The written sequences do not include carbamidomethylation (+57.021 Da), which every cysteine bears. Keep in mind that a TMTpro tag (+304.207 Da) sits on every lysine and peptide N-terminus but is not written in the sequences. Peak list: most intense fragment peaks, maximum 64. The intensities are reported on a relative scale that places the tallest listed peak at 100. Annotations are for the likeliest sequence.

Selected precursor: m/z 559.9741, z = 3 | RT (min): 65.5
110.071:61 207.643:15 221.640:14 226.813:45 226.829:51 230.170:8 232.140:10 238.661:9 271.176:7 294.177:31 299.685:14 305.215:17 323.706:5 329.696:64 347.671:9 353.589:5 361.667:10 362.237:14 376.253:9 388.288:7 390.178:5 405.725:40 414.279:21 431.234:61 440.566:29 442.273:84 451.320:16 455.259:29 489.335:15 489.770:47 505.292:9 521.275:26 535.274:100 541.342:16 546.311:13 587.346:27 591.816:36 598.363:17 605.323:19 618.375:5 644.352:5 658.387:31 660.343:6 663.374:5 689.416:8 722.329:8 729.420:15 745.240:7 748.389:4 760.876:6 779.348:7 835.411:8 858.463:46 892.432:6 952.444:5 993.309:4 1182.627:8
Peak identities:
- 110.071: Imm-H
- 221.640: b1++
- 271.176: b2++
- 299.685: b3++
- 305.215: cleaved tag
- 405.725: b5++
- 414.279: a1
- 442.273: b1
- 455.259: b6++
- 535.274: b7++
- 541.342: b2
- 591.816: b8++
- 598.363: b3
- 660.343: b9++
- 722.329: int PDVCLH
- 1182.627: b8
Likeliest peptide: HVGPDVCLHLVGA
Probability correct: 99%
Modified residues: only the fixed ones
Calculated mass: 1676.8993 Da
Mass error: +0.7 ppm
Matched intensity: 40%
Bonds covered: 8 of 12
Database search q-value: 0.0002
Residues the ladder does not order: P4-D5, L10-A13

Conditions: The protein sample was treated with trypsin for digestion. The measurements were made on Orbitrap Fusion Lumos.